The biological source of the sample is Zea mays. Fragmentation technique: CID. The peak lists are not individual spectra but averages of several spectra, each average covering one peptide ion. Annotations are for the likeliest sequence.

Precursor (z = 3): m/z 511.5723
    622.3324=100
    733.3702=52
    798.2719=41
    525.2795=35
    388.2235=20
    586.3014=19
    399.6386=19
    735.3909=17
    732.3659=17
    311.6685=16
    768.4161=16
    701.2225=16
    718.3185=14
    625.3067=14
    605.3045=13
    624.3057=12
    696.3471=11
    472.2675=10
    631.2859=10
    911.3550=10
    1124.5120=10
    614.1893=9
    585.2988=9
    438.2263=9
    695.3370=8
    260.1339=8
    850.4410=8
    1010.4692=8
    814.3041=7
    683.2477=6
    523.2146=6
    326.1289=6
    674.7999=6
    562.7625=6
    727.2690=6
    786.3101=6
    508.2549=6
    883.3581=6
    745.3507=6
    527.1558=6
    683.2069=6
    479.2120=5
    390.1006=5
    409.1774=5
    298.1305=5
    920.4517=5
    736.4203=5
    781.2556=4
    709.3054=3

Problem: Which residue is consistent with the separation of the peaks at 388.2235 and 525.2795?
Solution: The distance between the peaks is 137.0560, which fits the residue mass of histidine (H), 137.0589.

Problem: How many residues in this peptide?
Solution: It has 13 residues.

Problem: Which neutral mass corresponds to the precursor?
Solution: The expression (m/z − 1.00728) × 3 evaluates to 1531.695 Da.

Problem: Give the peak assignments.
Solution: [(388.2235, "y3"), (525.2795, "y4"), (622.3324, "y5"), (311.6685, "y5++"), (850.4410, "y7"), (1010.4692, "y8"), (1124.5120, "y9"), (562.7625, "y9++"), (631.2859, "y10++"), (674.7999, "y11++"), (718.3185, "y12++"), (479.2120, "y12+++"), (409.1774, "b4"), (523.2146, "b5"), (683.2477, "b6"), (798.2719, "b7"), (399.6386, "b7++"), (911.3550, "b8"), (508.2549, "y4-NH3"), (605.3045, "y5-NH3"), (709.3054, "y12-H2O++"), (883.3581, "a8"), (390.1006, "int NC[Carbamidomethyl]D"), (527.1558, "int HNC[Carbamidomethyl]D")]

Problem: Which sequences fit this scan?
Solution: PSSHNC[Carbamidomethyl]DIPHVNR
Confidence: 99%